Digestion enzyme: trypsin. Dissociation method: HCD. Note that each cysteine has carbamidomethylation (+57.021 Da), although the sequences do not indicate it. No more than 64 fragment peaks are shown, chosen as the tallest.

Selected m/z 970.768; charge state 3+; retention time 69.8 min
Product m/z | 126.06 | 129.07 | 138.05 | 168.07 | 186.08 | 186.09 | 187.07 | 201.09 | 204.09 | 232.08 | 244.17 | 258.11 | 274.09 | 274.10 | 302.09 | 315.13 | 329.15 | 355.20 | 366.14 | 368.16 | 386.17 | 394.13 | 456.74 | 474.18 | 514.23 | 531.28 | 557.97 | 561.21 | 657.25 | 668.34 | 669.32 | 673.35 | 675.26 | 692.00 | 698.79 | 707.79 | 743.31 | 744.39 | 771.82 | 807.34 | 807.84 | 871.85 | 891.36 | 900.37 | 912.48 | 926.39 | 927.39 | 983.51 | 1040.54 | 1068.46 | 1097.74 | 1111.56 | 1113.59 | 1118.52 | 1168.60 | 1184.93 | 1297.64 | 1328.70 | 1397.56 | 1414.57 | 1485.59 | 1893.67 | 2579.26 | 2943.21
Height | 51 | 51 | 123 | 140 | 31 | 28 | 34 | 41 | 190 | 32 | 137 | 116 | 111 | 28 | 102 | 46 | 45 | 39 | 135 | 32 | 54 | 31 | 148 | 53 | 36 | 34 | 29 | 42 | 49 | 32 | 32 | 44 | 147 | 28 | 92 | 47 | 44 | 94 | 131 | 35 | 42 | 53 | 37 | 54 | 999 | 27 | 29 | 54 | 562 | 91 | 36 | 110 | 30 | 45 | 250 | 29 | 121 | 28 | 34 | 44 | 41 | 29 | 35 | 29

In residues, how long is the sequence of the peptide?
It contains 34 residues.

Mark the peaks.
244.17 y2 +PK, 531.28 y5 +SAE, 673.35 y7 +AA, 744.39 y8 +A, 912.48 y10 +PA, 456.74 y10^2, 983.51 y11 +A, 1040.54 y12 +G, 1111.56 y13 +A, 1168.60 y14 +G, 1297.64 y15 +E, 1118.52 y26^2, 201.09 b2 +AE, 474.18 b5 +SGE, 561.21 b6 +S, 675.26 b8 +GG, 926.39 b11 +PPG, 1414.57 b16, 355.20 y3-H2O, 657.25 b8-H2O, 129.07 int AG, 186.09 int GAG, 187.07 int GE, 258.11 int GAE, 274.10 int ESG, 315.13 int GAEG, 329.15 int AGAE, 927.39 b11 iso1

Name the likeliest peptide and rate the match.
* AESGESGGPPGSQDSAAGAEGAGAPAAAASAEPK: 0.99